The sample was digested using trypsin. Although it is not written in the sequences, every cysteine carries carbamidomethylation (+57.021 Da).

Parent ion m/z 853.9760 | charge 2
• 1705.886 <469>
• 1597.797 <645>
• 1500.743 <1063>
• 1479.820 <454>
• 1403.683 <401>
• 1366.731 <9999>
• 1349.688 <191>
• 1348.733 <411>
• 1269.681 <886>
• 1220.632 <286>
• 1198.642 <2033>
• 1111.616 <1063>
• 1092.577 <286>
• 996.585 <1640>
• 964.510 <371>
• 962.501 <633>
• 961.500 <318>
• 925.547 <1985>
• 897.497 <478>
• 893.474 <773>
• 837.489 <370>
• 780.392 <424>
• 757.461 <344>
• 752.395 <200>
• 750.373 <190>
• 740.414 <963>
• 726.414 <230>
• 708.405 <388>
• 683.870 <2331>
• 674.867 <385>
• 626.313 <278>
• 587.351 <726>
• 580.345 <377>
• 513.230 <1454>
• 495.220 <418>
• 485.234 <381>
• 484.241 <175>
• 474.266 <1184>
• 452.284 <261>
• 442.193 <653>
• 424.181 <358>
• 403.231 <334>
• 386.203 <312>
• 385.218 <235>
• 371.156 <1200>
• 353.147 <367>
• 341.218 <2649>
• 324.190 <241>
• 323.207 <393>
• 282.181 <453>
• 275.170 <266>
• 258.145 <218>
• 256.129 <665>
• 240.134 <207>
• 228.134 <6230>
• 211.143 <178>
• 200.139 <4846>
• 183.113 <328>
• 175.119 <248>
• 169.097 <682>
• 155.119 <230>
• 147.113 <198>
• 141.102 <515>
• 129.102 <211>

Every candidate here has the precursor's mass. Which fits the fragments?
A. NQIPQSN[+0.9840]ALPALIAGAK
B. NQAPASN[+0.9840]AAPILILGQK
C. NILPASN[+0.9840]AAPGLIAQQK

C (NILPASN[+0.9840]AAPGLIAQQK). Tally of matched b and y ions: 2 for A, 2 for B and 17 for C.

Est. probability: 99%
Explained peaks: [(129.10, "y1-H2O"), (141.10, "PA-CO internal"), (147.11, "y1"), (169.10, "PA internal"), (200.14, "a2"), (211.14, "LP internal"), (228.13, "b2"), (240.13, "AAP internal"), (256.13, "PAS internal"), (258.15, "y2-NH3"), (275.17, "y2"), (282.18, "LPA internal"), (323.21, "b3-H2O"), (324.19, "b3-NH3"), (341.22, "b3"), (371.16, "PASN[+0.9840] internal"), (385.22, "y3-H2O"), (386.20, "y3-NH3"), (403.23, "y3"), (442.19, "PASN[+0.9840]A internal"), (452.28, "PGLIA internal"), (474.27, "y4"), (513.23, "PASN[+0.9840]AA internal"), (580.35, "PGLIAQ internal"), (587.35, "y5"), (674.87, "y14-H2O^2+"), (683.87, "y14^2+"), (740.41, "y15^2+"), (757.46, "y7"), (837.49, "y8-NH3"), (925.55, "y9"), (996.59, "y10"), (1111.62, "y11"), (1198.64, "y12"), (1269.68, "y13"), (1348.73, "y14-H2O"), (1366.73, "y14"), (1479.82, "y15")]